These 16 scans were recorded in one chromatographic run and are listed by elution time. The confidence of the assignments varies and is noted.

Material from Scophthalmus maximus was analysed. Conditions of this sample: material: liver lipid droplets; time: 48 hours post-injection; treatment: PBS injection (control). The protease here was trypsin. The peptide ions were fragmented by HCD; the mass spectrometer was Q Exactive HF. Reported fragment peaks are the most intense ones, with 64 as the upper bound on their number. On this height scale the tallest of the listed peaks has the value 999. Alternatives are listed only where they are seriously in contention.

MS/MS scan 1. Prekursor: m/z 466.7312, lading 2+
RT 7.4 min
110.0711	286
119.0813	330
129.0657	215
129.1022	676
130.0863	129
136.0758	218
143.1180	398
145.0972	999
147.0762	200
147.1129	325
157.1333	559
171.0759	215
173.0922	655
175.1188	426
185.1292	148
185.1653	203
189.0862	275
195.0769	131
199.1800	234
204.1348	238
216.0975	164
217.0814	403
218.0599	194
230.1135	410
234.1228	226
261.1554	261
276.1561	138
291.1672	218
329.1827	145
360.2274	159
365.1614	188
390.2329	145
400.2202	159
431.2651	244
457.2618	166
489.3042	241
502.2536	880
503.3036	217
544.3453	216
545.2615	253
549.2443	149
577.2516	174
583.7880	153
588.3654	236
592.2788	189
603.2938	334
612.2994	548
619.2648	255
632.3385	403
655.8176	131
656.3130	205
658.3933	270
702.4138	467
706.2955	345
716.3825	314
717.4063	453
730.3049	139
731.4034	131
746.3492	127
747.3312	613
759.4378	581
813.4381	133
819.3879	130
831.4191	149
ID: TDLTPEEK
Estimated confidence: probable, 95%
Modifications: none; Observed mass: 931.448 Da
Peak assignments: 147.11 (y1); 276.16 (y2); 502.25 (y4); 603.29 (y5); 716.38 (y6); 831.42 (y7); 217.08 (b2); 129.10 (y1-H2O); 130.09 (y1-NH3); 189.09 (a2)

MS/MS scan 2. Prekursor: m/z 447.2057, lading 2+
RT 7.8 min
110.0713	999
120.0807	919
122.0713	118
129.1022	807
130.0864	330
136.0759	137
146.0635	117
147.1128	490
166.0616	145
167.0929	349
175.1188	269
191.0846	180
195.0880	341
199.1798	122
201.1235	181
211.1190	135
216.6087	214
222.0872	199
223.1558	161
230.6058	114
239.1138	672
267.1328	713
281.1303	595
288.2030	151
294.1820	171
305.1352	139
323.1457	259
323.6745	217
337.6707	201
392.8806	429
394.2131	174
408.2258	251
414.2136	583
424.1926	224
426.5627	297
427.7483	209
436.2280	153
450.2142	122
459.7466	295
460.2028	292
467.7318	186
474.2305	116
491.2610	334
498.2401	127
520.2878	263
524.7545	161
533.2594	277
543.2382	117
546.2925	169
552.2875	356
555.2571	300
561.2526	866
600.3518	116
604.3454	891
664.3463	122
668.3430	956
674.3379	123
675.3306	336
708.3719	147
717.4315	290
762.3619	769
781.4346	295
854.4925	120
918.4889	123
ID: MSEEELR
Estimated confidence: favoured, 80%
Observed mass: 892.397 Da
Peak assignments: 175.12 (y1); 288.20 (y2); 546.29 (y4); 675.33 (y5); 762.36 (y6); 191.08 (a2)
Likely interfering peptide: THGQHILM(+15.99)NFK (3+, m/z 447.90): 147.11 (y1); 239.11 (b2); 294.18 (y2); 408.23 (y3); 424.19 (b4); 555.26 (y4); 561.25 (b5); 668.34 (y5); 674.34 (b6); 918.49 (y7)

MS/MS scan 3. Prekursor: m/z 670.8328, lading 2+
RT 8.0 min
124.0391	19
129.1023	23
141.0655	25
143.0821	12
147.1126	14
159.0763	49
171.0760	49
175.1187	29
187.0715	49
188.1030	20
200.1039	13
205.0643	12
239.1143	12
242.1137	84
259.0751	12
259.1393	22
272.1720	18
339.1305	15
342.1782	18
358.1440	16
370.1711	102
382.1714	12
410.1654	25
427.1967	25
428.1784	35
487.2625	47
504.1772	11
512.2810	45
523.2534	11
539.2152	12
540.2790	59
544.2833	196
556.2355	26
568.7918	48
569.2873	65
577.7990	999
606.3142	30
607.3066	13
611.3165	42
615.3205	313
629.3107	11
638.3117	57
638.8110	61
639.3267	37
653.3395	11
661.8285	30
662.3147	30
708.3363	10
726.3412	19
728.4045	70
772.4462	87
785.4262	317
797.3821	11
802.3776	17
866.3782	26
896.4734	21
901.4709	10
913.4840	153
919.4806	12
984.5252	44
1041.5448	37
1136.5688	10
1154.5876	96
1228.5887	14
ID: none found
Observed mass: 1339.651 Da

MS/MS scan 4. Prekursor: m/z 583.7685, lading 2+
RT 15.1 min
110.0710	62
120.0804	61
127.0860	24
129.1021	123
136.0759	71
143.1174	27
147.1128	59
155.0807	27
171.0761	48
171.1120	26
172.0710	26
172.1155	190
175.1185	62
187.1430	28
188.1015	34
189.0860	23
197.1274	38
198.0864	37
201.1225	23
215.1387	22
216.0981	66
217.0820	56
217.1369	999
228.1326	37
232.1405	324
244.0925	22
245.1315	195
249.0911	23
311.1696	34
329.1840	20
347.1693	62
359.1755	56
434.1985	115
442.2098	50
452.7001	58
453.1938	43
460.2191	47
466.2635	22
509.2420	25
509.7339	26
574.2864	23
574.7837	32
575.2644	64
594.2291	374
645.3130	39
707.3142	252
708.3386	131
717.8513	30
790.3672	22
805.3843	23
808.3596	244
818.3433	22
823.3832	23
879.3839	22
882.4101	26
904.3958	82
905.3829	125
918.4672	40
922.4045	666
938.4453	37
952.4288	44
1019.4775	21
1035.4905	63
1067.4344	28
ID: not identified
Observed mass: 1165.522 Da

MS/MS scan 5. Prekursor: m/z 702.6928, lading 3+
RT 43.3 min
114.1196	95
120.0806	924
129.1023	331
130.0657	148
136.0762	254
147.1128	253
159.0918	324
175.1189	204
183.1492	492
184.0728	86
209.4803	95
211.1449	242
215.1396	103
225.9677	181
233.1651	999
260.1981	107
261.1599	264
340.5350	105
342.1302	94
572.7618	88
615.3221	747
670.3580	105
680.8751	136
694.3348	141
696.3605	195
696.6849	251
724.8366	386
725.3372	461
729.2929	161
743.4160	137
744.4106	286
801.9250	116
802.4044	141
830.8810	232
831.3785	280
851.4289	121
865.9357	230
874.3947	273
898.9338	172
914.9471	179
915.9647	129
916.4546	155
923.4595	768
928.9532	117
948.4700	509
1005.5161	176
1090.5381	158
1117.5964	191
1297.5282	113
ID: no peptide assigned
Observed mass: 2105.057 Da

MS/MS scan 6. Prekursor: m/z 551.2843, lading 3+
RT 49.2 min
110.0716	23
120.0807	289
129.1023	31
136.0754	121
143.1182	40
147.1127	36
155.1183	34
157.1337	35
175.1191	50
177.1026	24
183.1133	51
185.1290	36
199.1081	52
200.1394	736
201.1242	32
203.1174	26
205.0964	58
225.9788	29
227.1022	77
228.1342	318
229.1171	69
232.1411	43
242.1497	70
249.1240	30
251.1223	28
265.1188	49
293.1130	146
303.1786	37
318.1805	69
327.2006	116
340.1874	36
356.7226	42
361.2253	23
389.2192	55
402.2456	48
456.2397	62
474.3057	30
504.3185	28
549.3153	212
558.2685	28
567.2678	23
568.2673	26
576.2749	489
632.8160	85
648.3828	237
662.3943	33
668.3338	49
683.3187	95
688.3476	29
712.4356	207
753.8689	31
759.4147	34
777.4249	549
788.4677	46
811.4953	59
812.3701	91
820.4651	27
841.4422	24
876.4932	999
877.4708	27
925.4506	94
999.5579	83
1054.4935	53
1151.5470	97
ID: not identified
Observed mass: 1650.831 Da

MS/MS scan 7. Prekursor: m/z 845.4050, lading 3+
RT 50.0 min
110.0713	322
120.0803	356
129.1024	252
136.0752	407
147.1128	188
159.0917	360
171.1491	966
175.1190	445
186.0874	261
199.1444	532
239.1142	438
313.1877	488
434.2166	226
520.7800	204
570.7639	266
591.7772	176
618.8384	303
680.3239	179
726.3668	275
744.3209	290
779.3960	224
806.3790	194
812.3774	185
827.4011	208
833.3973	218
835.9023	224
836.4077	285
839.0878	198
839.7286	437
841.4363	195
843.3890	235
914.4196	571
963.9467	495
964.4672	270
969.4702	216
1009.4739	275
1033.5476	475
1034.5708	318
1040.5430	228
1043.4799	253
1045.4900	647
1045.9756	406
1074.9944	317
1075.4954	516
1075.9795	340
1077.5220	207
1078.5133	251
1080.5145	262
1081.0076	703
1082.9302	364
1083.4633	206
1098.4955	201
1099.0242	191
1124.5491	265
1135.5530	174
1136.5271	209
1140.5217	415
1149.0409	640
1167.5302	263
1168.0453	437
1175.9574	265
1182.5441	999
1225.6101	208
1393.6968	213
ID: no peptide assigned
Observed mass: 2533.193 Da

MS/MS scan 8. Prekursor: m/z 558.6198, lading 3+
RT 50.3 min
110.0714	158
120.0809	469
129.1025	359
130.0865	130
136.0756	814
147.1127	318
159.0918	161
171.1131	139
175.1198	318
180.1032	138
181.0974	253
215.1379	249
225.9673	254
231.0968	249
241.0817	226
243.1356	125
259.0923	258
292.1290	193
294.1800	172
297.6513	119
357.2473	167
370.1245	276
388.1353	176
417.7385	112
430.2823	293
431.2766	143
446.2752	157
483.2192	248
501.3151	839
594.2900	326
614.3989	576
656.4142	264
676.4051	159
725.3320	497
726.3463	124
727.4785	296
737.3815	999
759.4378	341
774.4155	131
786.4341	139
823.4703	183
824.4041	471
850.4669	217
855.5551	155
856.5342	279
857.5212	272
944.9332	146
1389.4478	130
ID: IEDHVMVIGGDTLFK
Estimated confidence: probable, 90%
Modifications: none; Observed mass: 1672.838 Da
Peak assignments: 147.11 (y1); 294.18 (y2); 737.38 (y7); 850.47 (y8); 243.14 (b2); 594.29 (b5); 297.65 (b5^2+); 725.33 (b6); 824.40 (b7); 129.10 (y1-H2O); 130.09 (y1-NH3); 215.14 (a2); 110.07 (imm(H)); 120.08 (imm(F))

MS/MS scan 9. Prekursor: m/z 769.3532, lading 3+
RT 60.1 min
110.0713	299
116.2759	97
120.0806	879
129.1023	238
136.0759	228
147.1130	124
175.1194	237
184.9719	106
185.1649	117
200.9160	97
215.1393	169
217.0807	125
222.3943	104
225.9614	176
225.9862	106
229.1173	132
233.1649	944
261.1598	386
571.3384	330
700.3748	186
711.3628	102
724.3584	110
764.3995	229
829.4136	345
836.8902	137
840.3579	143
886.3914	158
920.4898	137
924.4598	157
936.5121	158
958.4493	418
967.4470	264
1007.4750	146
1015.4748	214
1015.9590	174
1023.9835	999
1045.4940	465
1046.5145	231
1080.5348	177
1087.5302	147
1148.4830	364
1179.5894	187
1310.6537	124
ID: VYHGWNEFDISEEEPLWR
Estimated confidence: secure, 99%
Modifications: none; Observed mass: 2305.038 Da
Peak assignments: 175.12 (y1); 571.34 (y4); 700.37 (y5); 829.41 (y6); 958.45 (y7); 1045.49 (y8); 229.12 (b4^2+); 886.39 (b7); 1148.48 (b9); 110.07 (imm(H)); 120.08 (imm(F)); 136.08 (imm(Y))

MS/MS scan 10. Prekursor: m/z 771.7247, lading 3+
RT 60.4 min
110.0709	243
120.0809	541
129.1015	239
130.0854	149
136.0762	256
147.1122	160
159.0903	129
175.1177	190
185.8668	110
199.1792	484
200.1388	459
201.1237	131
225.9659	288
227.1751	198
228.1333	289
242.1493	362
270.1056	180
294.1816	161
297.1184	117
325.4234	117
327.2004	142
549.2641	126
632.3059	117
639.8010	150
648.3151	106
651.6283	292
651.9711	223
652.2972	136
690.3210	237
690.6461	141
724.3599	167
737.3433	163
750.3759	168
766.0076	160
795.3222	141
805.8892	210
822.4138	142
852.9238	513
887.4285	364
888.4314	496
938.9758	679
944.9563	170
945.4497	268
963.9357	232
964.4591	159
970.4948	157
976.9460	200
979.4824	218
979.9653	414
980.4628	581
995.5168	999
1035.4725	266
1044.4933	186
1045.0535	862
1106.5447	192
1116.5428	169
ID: LLQGQYYEVIEHC(+57.02)SSLVFK
Estimated confidence: probable, 90%
Modifications: carbamidomethylation on C13; Observed mass: 2312.152 Da
Peak assignments: 147.11 (y1); 294.18 (y2); 1106.54 (y9); 724.36 (y12^2+); 805.89 (y13^2+); 887.43 (y14^2+); 979.97 (y16^2+); 227.18 (b2); 129.10 (y1-H2O); 130.09 (y1-NH3); 822.41 (y7-H2O); 1035.47 (y17-NH3^2+); 199.18 (a2); 110.07 (imm(H)); 120.08 (imm(F)); 136.08 (imm(Y)); 980.46 (y16^2+ 13C)

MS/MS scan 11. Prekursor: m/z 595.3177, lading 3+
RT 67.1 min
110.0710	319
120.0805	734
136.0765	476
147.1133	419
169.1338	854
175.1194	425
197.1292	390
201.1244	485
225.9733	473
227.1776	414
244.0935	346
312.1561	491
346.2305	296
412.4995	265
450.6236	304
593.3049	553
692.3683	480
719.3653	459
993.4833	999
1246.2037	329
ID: no reliable match
Observed mass: 1782.931 Da

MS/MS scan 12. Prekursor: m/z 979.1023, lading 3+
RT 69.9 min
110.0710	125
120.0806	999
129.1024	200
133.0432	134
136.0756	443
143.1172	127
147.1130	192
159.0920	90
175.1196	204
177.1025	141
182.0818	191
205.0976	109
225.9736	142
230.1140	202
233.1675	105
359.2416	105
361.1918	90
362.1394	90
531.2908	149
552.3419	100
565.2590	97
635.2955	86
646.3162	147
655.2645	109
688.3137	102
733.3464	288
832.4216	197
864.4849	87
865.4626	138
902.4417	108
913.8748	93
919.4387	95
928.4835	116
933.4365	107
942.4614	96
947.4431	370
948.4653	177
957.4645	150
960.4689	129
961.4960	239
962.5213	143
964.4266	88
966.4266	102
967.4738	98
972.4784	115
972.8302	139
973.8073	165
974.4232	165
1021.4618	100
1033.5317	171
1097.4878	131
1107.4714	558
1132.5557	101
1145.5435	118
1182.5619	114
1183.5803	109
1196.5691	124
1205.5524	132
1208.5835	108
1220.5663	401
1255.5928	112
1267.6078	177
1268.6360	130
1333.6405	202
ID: not identified
Observed mass: 2934.285 Da
Part of the spectrum fits: TQLDTEFGEGNC(+57.02)TFILC(+57.02)DVSDGDALR (3+, m/z 978.44): 175.12 (y1); 230.11 (b2); 359.24 (y3); 531.29 (y5); 646.32 (y6); 688.31 (b6); 733.35 (y7); 832.42 (y8); 947.44 (y9); 1107.47 (y10); 1333.64 (y12)

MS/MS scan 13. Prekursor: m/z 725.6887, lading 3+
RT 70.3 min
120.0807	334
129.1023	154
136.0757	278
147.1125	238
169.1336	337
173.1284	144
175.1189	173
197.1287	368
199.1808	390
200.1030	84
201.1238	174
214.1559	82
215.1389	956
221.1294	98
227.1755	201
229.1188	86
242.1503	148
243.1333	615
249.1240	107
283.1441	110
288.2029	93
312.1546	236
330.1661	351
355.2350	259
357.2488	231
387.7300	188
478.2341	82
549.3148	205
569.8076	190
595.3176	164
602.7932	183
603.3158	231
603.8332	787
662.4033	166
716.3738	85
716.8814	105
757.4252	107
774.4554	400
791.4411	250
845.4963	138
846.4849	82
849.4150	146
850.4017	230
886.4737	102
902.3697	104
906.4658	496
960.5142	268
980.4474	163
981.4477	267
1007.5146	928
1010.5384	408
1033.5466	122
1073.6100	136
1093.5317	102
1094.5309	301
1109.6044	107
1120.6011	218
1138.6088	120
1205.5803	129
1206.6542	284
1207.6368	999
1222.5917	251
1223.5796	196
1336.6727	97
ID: no peptide assigned
Observed mass: 2174.044 Da
Part of the spectrum fits: LESLTDEINFLR (2+, m/z 725.38): 175.12 (y1); 243.13 (b2); 288.20 (y2); 330.17 (b3); 549.31 (y4); 662.40 (y5); 791.44 (y6); 906.47 (y7); 1007.51 (y8); 1120.60 (y9); 1207.64 (y10); 1336.67 (y11)

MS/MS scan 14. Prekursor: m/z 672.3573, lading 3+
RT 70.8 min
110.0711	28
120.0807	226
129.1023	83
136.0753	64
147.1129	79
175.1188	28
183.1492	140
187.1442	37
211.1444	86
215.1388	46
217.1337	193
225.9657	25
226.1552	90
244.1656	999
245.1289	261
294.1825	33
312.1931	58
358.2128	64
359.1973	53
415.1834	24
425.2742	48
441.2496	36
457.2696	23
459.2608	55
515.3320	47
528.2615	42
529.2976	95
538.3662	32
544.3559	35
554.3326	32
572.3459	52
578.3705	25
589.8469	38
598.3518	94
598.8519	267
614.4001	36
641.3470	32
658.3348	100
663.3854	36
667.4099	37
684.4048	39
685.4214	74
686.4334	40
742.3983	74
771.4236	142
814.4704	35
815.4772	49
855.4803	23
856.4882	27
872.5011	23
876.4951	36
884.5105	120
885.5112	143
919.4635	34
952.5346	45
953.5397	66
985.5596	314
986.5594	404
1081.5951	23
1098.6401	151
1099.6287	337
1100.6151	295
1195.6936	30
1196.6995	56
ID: LIHLTPADYDDFVNIIR
Estimated confidence: favoured, 70%
Observed mass: 2014.050 Da
Peak assignments: 175.12 (y1); 515.33 (y4); 614.40 (y5); 876.50 (y7); 578.37 (b5); 110.07 (imm(H)); 120.08 (imm(F)); 136.08 (imm(Y))
Likely interfering peptide: FPITLLEGIDPK (2+, m/z 671.88): 147.11 (y1); 244.17 (y2); 245.13 (b2); 358.21 (b3); 459.26 (b4); 529.30 (y5); 572.35 (b5); 771.42 (y7); 814.47 (b7); 884.51 (y8); 985.56 (y9); 1098.64 (y10); 1195.69 (y11)

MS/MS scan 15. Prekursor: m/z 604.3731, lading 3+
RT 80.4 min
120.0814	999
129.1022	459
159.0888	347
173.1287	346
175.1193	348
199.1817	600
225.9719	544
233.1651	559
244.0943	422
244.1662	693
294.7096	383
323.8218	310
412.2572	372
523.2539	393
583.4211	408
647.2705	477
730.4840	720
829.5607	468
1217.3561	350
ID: no confident match
Observed mass: 1810.097 Da

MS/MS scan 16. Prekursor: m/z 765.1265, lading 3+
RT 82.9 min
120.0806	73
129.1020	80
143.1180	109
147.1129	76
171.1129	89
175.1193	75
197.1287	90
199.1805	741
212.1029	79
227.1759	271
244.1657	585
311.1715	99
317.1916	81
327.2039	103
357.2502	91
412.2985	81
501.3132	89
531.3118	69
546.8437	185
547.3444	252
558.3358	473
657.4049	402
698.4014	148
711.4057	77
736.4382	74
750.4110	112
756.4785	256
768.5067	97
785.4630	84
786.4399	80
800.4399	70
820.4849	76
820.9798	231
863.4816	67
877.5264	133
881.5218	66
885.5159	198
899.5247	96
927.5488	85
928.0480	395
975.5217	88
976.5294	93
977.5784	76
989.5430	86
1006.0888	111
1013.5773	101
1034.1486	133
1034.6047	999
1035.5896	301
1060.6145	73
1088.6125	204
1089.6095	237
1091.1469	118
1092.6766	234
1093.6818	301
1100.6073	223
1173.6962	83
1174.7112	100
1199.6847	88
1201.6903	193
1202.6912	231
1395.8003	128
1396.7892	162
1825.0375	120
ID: no confident match
Observed mass: 2292.358 Da
Part of the spectrum fits: AVSALSSLGLPVVSQEVVGALAAR (3+, m/z 765.44): 171.11 (b2); 175.12 (y1); 317.19 (y3); 501.31 (y5); 558.34 (y6); 657.40 (y7); 786.44 (b9); 885.52 (y9); 899.52 (b10); 1013.58 (y10); 1100.61 (y11); 1395.80 (y14)